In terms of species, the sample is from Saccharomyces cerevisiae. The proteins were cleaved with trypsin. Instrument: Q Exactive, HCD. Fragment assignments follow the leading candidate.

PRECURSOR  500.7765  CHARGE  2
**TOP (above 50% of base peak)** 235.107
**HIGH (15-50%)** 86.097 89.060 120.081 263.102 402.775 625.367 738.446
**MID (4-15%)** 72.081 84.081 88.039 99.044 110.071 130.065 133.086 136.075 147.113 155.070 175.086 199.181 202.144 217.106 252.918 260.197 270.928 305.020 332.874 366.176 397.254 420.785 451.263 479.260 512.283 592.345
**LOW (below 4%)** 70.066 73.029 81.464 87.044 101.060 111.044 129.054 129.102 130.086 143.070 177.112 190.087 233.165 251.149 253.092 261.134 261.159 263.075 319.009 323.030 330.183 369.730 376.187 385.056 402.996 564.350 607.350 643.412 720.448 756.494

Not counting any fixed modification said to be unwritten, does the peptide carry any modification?
No modifications to list.

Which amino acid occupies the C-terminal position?
Lysine, symbol K.

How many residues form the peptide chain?
Residue count: 8.

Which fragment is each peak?
imm K-NH3 = 84.08; imm L/I = 86.10; a1 = 88.04; imm H = 110.07; imm F = 120.08; y1-H2O = 129.10; y1-NH3 = 130.09; y1 = 147.11; FL-CO internal = 233.17; a2 = 235.11; HL internal = 251.15; DH internal = 253.09; y2 = 260.20; FL internal = 261.16; b2 = 263.10; LDH internal = 366.18; y6++ = 369.73; b3 = 376.19; y3 = 397.25; LLDH internal = 479.26; y4 = 512.28; y5-H2O = 607.35; y5 = 625.37; y6 = 738.45

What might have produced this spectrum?
DFLLDHLK (confidence 99%)

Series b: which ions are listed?
b2 and b3.

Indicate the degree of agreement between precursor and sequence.
Using the theoretical m/z of 500.7767, one obtains an error of -0.5 ppm.